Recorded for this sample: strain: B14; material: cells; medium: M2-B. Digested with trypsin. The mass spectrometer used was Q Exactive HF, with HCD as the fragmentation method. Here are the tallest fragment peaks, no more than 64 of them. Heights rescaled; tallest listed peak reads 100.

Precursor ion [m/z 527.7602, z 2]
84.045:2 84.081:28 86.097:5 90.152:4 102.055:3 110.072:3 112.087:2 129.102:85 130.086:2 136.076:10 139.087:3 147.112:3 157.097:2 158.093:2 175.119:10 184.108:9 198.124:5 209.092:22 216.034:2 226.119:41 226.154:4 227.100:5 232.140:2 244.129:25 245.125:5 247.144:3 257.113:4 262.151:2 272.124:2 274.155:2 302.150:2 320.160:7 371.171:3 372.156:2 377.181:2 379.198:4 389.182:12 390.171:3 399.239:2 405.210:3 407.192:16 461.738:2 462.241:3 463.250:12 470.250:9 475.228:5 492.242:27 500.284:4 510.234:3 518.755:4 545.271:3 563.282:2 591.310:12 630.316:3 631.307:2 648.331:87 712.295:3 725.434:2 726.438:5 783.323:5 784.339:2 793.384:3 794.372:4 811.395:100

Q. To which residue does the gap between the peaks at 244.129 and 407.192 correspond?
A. It works out to 163.063, which fits tyrosine (Y) (residue mass 163.063).

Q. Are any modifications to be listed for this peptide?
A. Yes. Mods: methylation on E7.

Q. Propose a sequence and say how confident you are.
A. DKYGVSE(+14.02)SR
How sure: very likely
Alternatives: none

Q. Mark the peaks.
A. {"y(1)": 175.12, "y(2)": 262.15, "y(3)": 405.21, "y(4)": 492.24, "y(5)": 591.31, "y(6)": 648.33, "y(7)": 811.40, "y(8)^2": 470.25, "b(2)": 244.13, "b(3)": 407.19, "b(5)": 563.28, "y(1)-NH3": 158.09, "y(2)-NH3": 245.13, "y(6)-H2O": 630.32, "y(6)-NH3": 631.31, "y(7)-NH3": 794.37, "y(8)-NH3^2": 461.74, "b(2)-H2O": 226.12, "b(2)-NH3": 227.10, "b(3)-H2O": 389.18, "b(5)-H2O": 545.27, "a(3)": 379.20, "p-H2O^2": 518.76, "internal GV-CO": 129.10, "internal GV": 157.10, "internal YGV": 320.16, "imm. K-NH3": 84.08, "imm. R-NH3": 112.09, "imm. Y": 136.08}